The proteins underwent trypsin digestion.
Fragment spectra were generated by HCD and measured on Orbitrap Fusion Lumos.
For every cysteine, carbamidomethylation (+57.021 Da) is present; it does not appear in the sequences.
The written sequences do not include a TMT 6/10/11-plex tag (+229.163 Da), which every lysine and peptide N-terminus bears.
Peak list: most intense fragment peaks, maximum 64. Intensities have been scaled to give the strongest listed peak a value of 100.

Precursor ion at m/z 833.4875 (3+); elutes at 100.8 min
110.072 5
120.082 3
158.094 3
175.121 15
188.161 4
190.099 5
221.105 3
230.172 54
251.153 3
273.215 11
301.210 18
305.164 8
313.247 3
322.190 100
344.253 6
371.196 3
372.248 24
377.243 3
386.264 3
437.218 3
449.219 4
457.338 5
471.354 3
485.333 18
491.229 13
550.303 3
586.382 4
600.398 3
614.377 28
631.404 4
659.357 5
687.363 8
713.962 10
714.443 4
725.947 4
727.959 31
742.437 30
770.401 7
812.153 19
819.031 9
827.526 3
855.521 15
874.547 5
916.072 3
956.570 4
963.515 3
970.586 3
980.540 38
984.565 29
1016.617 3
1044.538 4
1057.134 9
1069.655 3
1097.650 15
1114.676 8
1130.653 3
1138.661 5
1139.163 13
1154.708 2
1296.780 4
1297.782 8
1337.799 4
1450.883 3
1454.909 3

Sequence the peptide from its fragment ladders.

A neutral mass of 2497.441 Da follows from the precursor at m/z 833.4875 with charge 3+.

y series, C-terminal end first, starting from the mass of water plus a proton (19.018):
y1 175.121: +156.103 = R
y2 322.190: +147.069 = F
y3 437.218: +115.028 = D
y4 550.303: +113.085 = L/I
y5 687.363: +137.060 = H
y 1044.538: +357.175 = a gap that this step does not resolve
Delta (MH+ - last y): 1453.91 = a gap that this step does not resolve

For the b series, read from the N-terminus and start from a proton (1.007):
b1 301.210: +300.203 = A with the terminal +229.16
b2 372.248: +71.038 = A
b3 485.333: +113.085 = L/I
b4 614.377: +129.044 = E
b5 742.437: +128.060 = Q
b6 855.521: +113.084 = L/I
b7 984.565: +129.044 = E
b8 1097.650: +113.085 = L/I
b9 1454.909: +357.259 = K(+229.16)

Putting the steps together: AALEQLELK(357.175 Da)HLDFR. This is not a full sequence. L stands for leucine or isoleucine, which have the same mass.

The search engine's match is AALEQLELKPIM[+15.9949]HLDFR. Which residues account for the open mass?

PIM[+15.9949] weighs 357.172, for the gap of 357.175.
Calculated mass 2497.413 Da; observed 2497.441 Da.

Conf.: secure, 99%
Peak identities: 110.072 = immonium H, 120.082 = immonium F, 158.094 = y1-NH3, 175.121 = y1, 230.172 = whole tag, 251.153 = int HL, 273.215 = a1, 301.210 = b1, 305.164 = y2-NH3, 322.190 = y2, 344.253 = a2, 371.196 = int LEQ, 372.248 = b2, 437.218 = y3, 457.338 = a3, 471.354 = int LK, 485.333 = b3, 550.303 = y4, 586.382 = a4, 600.398 = int ELK, 614.377 = b4, 687.363 = y5, 714.443 = a5, 727.959 = b9++, 742.437 = b5, 770.401 = y6-CH4SO, 812.153 = prec-CH4SO+++, 827.526 = a6, 855.521 = b6, 956.570 = a7, 980.540 = y8-CH4SO, 984.565 = b7, 1044.538 = y8, 1069.655 = a8, 1097.650 = b8, 1337.799 = y9-CH4SO, 1450.883 = y10-CH4SO, 1454.909 = b9